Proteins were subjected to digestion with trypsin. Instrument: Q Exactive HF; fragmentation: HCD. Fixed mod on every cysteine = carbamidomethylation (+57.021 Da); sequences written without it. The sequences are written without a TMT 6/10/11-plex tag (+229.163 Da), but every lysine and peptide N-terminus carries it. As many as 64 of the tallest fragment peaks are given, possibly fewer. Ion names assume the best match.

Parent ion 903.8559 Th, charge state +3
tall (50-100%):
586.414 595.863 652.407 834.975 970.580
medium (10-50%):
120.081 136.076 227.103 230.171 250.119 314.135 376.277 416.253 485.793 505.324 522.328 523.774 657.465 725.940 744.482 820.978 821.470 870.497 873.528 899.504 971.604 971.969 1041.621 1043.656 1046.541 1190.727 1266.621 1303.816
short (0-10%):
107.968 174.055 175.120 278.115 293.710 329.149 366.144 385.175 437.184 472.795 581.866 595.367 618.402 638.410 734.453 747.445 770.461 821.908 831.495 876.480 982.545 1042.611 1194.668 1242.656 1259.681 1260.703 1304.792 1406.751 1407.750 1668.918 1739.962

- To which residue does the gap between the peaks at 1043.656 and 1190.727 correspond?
  Subtraction gives 147.071, which matches the residue mass of phenylalanine (F) (147.068).

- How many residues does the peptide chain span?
  Number of residues: 17.

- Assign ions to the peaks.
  [(376.277, "y1 +K"), (586.414, "y3 +PL"), (293.710, "y3(2+)"), (744.482, "y5 +SA"), (873.528, "y6 +E"), (970.580, "y7 +P"), (485.793, "y7(2+)"), (1041.621, "y8 +A"), (1259.681, "y9 +W(diox)"), (1406.751, "y10 +F"), (831.495, "b3 +KED"), (416.253, "b3(2+)"), (472.795, "b4(2+) +L"), (1043.656, "b5 +V"), (522.328, "b5(2+)"), (1190.727, "b6 +F"), (595.863, "b6(2+)"), (1303.816, "b7 +I"), (652.407, "b7(2+)"), (725.940, "b8(2+) +F"), (834.975, "b9(2+) +W(diox)"), (1739.962, "b10 +A"), (870.497, "b10(2+)"), (1242.656, "y9-NH3"), (227.103, "internal-PE"), (314.135, "internal-PES"), (366.144, "internal-FW(diox)"), (385.175, "internal-APES"), (437.184, "internal-FW(diox)A"), (120.081, "imm(F)"), (230.171, "tag ion"), (1407.750, "y10 isotope")]

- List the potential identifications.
  KEDLVFIFW(diox)APESAPLK (high, 90%)

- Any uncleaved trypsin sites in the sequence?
  The missed-cleavage count is 1, with no cut after K1.

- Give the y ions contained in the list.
  y1, y3, y5, y6, y7, y8, y9 and y10.

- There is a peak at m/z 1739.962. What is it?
  The identity of the m/z 1739.962 peak is b10: the first 10 residues (KEDLVFIFWA), charge 1+.

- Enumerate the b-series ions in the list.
  b3, b4, b5, b6, b7, b8, b9 and b10.